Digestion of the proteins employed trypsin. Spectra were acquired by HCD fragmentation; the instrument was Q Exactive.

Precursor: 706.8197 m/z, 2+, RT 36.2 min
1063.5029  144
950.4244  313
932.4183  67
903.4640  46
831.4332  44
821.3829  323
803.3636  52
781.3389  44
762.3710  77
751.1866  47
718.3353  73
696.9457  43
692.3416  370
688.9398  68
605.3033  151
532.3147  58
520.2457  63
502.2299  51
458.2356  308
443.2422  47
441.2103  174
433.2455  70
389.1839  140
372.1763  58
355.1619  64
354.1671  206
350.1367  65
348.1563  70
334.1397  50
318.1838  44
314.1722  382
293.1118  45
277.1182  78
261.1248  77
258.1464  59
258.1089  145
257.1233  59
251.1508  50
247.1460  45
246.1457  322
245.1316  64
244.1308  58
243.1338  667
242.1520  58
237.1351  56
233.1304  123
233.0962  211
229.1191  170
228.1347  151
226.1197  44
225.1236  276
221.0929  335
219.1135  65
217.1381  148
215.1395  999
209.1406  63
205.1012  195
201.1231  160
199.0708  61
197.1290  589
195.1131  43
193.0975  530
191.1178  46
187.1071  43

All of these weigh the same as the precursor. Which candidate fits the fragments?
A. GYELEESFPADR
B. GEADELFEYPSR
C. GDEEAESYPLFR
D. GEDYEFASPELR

Answer: A
The b and y ions that match come to 8 for A, 1 for B, 1 for C and 0 for D.

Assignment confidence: secure
Explained peaks: 193.0975 is a2, 692.3416 is y6, 221.0929 is b2, 821.3829 is y7, 950.4244 is y8, 458.2356 is y4, 354.1671 is internal ELE-H2O, 441.2103 is y4-NH3, 605.3033 is y5, 1063.5029 is y9, 932.4183 is y8-H2O, 350.1367 is b3, 372.1763 is internal ELE, 803.3636 is y7-H2O